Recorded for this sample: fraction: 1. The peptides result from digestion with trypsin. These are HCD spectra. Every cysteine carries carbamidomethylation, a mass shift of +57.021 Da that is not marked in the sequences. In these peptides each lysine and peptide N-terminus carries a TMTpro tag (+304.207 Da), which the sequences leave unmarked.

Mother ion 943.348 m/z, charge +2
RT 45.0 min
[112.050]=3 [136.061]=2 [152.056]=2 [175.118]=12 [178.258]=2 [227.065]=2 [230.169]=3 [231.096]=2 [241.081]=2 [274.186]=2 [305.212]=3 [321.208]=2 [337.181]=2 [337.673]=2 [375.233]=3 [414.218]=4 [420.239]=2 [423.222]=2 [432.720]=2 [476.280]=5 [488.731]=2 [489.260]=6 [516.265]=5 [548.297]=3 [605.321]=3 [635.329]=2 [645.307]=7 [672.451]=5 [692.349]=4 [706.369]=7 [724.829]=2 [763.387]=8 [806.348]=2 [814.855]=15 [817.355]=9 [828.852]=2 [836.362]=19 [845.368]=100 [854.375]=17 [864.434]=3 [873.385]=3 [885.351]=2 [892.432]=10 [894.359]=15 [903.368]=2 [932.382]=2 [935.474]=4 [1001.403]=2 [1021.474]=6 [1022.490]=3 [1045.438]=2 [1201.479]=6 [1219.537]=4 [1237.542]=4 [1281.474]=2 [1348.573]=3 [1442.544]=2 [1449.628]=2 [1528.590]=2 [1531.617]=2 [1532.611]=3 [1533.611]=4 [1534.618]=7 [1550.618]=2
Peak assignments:
mz,ion
175.118,y1
305.212,cleaved tag
489.260,b2-98
516.265,y4
645.307,y5
817.355,y7
894.359,precursor-98^2
932.382,y8
1001.403,y9-98
1201.479,y11-98
Interpretation: S[+79.9663]DAES[+79.9663]DGDEFGHR
Conf.: very strong
PTMs: phosphorylation on S1 and phosphorylation on S5 | Elemental formula: C64[13C]7H107N19[15N]2O35P2 | Precursor neutral mass: 1884.681 Da | Residues the ladder does not order: S1-S5, G7-D8, F10-H12